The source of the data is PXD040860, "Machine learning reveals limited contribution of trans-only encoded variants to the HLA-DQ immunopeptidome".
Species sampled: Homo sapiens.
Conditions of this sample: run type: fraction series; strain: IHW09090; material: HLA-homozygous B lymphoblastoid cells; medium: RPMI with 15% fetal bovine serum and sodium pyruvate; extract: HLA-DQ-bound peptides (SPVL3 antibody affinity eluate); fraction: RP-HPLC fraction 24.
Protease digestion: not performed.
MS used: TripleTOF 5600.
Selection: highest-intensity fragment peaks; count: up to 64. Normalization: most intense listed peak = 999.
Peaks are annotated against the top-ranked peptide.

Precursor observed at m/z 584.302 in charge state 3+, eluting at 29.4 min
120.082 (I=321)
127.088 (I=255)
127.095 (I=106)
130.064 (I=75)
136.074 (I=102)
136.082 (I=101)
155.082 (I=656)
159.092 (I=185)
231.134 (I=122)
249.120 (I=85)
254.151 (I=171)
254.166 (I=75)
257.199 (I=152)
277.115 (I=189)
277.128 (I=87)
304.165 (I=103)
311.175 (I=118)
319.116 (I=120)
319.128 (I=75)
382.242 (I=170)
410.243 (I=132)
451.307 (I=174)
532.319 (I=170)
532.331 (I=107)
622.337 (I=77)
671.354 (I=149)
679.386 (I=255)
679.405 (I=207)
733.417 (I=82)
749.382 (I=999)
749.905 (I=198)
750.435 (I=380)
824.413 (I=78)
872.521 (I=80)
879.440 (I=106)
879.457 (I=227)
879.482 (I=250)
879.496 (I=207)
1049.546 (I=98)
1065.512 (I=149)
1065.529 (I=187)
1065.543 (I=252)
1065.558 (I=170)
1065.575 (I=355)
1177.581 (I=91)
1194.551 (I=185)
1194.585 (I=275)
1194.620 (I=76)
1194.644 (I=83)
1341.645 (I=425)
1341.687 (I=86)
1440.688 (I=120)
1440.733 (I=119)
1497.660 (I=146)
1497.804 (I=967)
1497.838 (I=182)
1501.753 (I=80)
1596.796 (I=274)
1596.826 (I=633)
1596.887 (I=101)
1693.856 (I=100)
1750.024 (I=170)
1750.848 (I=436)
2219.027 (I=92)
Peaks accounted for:
y5 532.319
y6 +F 679.386
y7 +A 750.435
y8 +E 879.457
y9 +W 1065.543
y10 +E 1194.585
y11 +F 1341.645
y12 +V 1440.733
y13++ +G 749.382
y14 +V 1596.826
y15 +P 1693.856
b2 +GP 155.082
b3 +V 254.151
b4 +G 311.175
b5 +V 410.243
y2-NH3 231.134
y10-NH3 1177.581
a2 127.088
int(GVF) 304.165
imm. F 120.082
imm. W 159.092
Likeliest peptide: GPVGVFEWEAFARGTK (confidence 99%)
Modified residues: none
Elemental formula: C82H119N21O22
Order not fixed by the main ion series: A12-K16